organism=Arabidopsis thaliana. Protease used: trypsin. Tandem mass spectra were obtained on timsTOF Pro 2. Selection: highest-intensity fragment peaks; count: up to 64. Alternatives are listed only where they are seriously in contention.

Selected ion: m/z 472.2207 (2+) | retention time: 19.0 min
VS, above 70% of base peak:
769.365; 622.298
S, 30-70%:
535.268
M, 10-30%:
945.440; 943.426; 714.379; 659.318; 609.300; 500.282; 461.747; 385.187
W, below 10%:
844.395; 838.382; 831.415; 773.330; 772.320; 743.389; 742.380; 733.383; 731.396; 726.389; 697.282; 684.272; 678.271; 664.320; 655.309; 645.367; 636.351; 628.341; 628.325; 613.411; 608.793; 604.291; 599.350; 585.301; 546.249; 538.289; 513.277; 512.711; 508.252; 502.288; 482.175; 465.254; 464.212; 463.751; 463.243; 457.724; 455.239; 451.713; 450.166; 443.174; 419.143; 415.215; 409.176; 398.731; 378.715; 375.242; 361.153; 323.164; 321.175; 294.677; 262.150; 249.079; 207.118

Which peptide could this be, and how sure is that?
SSFSC(cam)LSR, 99%

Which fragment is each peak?
- 262.15: y2
- 361.15: internal-SC(cam)L
- 375.24: y3
- 385.19: y6^2
- 409.18: b4
- 535.27: y4
- 604.29: y5-H2O
- 622.30: y5
- 769.37: y6
- 838.38: y7-H2O
- 943.43: prec

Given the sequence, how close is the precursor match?
The expected m/z is 472.2187, making the error +4.2 ppm.